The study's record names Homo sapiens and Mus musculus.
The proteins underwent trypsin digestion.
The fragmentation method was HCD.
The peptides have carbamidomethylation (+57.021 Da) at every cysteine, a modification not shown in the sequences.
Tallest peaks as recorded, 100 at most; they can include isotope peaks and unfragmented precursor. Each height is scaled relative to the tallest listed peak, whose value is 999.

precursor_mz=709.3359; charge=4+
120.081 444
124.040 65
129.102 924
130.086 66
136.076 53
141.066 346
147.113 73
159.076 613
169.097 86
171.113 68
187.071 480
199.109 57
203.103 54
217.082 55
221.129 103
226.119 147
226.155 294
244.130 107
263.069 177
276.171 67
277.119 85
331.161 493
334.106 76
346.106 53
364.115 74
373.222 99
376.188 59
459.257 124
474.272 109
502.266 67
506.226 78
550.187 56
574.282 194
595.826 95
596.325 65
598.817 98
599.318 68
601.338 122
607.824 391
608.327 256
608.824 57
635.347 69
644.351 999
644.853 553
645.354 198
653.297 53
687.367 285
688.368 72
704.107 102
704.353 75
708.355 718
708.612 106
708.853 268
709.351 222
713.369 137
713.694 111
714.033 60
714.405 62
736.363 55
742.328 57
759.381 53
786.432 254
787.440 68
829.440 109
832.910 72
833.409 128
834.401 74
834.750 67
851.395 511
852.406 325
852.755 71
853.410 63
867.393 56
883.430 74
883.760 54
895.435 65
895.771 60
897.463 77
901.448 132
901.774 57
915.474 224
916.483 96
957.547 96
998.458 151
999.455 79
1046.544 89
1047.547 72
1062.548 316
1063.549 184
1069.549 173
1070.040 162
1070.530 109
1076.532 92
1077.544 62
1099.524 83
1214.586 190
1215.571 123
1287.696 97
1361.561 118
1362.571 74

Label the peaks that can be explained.
immonium F at 120.081 | a2 at 159.076 | int(PT-CO) at 171.113 | b2 at 187.071 | int(PT) at 199.109 | y2-NH3 at 217.082 | y4-H2O++ at 221.129 | int(PQ) at 226.119 | int(PK) at 226.155 | int(DK) at 244.130 | int(M(+15.99)D) at 263.069 | int(FK) at 276.171 | int(FE) at 277.119 | y3 at 331.161 | b3 at 334.106 | int(M(+15.99)DT-H2O) at 346.106 | int(M(+15.99)DT) at 364.115 | int(PKF) at 373.222 | int(FEV) at 376.188 | y4 at 459.257 | int(PTFK) at 474.272 | int(PKFE) at 502.266 | int(KFDD) at 506.226 | b5 at 550.187 | y5 at 574.282 | y10++ at 595.826 | y10++ isotope at 596.325 | int(PKFEV) at 601.338 | y11-H2O++ at 635.347 | y11++ at 644.351 | y11++ isotope at 644.853 | y11++ 2nd isotope at 645.354 | y6 at 687.367 | y6 isotope at 688.368 | y18+++ at 713.369 | int(PTFKFD) at 736.363 | y13++ at 759.381 | y7 at 786.432 | y7 isotope at 787.440 | y14++ at 832.910 | y14++ isotope at 833.409 | y21+++ at 834.401 | y22+++ at 883.430 | y22+++ isotope at 883.760 | y8-H2O at 897.463 | y8 at 915.474 | y8 isotope at 916.483 | y9 at 1062.548 | y9 isotope at 1063.549 | y18++ at 1069.549 | y11 at 1287.696

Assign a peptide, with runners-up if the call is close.
#1 GEM(+15.99)DTFPTFKFDDPKFEVIDKPQS (very high, 99%)

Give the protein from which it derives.
ATP synthase peripheral stalk subunit F6, mitochondrial (Atp5pf, P97450, Mus musculus), residues 85 to 108.

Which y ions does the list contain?
y3, y4, y5, y6, y7, y8, y9, y10, y11, y13, y14, y18, y21 and y22.

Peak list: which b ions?
b2, b3 and b5.